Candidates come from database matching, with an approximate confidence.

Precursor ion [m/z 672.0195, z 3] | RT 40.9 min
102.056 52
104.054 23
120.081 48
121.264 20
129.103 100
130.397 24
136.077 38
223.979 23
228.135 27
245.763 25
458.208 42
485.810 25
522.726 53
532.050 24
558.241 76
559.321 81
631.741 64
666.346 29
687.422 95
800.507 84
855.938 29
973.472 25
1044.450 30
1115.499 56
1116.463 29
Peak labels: 559.32 (y5) | 687.42 (y6 +K) | 800.51 (y7 +L) | 485.81 (y9++ +AV) | 458.21 (b8++) | 1044.45 (b9 +E) | 522.73 (b9++) | 1115.50 (b10 +A) | 666.35 (p-NH3+++) | 102.06 (immonium E) | 104.05 (immonium M)
Sequence: NTRPEDMAEAVLKEALAR (90%)
Modifications: none | Calculated monoisotopic mass: 2013.0313 Da | Intensity explained: 51% | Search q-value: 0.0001 | Source protein: Acetyl-CoA acetyltransferase (SAMN02745219_01817, A0A1M6GSN5) | Neutral mass: 2013.037 Da

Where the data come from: The sample analysed here came from Desulfofundulus sp. TPOSR. Digested with trypsin. Fragmentation was carried out by HCD, with Orbitrap Exploris 480 as the instrument.